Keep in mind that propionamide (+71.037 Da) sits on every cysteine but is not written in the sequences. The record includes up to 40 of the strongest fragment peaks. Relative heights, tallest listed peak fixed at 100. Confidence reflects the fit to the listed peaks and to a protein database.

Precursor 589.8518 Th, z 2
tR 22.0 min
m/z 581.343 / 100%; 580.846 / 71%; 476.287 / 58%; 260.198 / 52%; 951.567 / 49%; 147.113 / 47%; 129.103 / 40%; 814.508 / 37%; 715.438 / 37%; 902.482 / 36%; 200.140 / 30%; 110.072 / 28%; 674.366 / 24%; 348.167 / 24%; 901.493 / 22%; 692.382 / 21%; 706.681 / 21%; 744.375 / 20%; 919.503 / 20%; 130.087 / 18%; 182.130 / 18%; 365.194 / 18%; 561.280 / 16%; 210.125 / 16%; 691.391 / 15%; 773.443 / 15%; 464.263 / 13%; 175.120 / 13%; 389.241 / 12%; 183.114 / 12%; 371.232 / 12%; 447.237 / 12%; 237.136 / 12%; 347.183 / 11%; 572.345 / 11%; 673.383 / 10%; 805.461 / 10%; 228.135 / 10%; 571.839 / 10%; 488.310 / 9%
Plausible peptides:
#1 QVHVNIVEIK	0.99
PTMs: none | Theoretical neutral mass: 1177.6819 Da | Precursor error: +6.1 ppm | Backbone bonds with an ion: 7 of 9 | Source protein: Small ribosomal subunit protein uS3 (rpsC, A0A1M6G884) | Position in protein: 98-107 | Observed mass: 1177.689 Da
What each peak is: 581.343 [parent-NH3(2+)] | 580.846 [parent-H2O(2+)] | 476.287 [y8(2+)] | 260.198 [y2] | 951.567 [y8] | 147.113 [y1] | 129.103 [y1-H2O] | 814.508 [y7] | 715.438 [y6] | 902.482 [b8-NH3] | 200.140 [a2] | 110.072 [H immonium] | 674.366 [b6-NH3] | 348.167 [b3-NH3] | 901.493 [b8-H2O] | 919.503 [b8] | 130.087 [y1-NH3] | 365.194 [b3] | 561.280 [b5-NH3] | 210.125 [b2-H2O] | 691.391 [b6] | 464.263 [b4] | 389.241 [y3] | 371.232 [y3-H2O] | 447.237 [b4-NH3] | 237.136 [int(VH)] | 347.183 [b3-H2O] | 673.383 [b6-H2O] | 228.135 [b2] | 488.310 [y4]

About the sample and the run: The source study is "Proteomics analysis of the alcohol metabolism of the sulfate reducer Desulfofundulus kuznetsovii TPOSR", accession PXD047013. Derived from Desulfofundulus sp. TPOSR. Recorded for this sample: strain: TPOSR (DSM 110707); genome: GCF_011393055.1; material: cells; treatment: lactate (20 mM) as electron donor; time: mid-exponential phase. The proteins underwent trypsin digestion. Acquisition details: instrument Orbitrap Exploris 480, fragmentation HCD.